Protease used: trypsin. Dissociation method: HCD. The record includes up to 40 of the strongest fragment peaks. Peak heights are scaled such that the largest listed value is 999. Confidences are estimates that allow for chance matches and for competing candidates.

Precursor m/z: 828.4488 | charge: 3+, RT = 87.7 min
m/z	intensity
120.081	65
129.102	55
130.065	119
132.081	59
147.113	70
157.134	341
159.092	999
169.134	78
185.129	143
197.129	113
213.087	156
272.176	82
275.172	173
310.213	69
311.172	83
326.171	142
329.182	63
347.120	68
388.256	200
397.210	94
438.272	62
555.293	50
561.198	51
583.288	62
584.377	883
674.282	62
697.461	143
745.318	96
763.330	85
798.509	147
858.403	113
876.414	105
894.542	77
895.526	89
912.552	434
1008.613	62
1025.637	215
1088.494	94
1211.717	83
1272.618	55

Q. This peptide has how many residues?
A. Its length is 24 residues.

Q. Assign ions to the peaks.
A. y1+ +K = 147.11, y3+ +GA = 275.17, y4+ +I = 388.26, y6+ +PV = 584.38, y7+ +I = 697.46, y8+ +T = 798.51, y9+ +N = 912.55, y10+ +L = 1025.64, y11+ +W = 1211.72, b2+ +AI = 185.13, b8+ = 763.33, b9+ +L = 876.41, b11+ +PD = 1088.49, b13+ +LA = 1272.62, y1-H2O+ = 129.10, y9-H2O+ = 894.54, y9-NH3+ = 895.53, y10-NH3+ = 1008.61, b8-H2O+ = 745.32, b9-H2O+ = 858.40, a2+ = 157.13, int. PV-CO = 169.13, int. PV = 197.13, int. PD = 213.09, int. IPV = 310.21, int. LNT-H2O = 311.17, int. LPD = 326.17, int. LNT = 329.18, int. SSGD = 347.12, int. PDLA = 397.21, int. PVIGA = 438.27, int. PDLAW = 583.29, W immonium = 159.09

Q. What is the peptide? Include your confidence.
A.
#1 AISSGDMTLPDLAWLNTIPVIGAK (confidence 0.99)

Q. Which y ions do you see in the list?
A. y1, y3, y4, y6, y7, y8, y9, y10 and y11.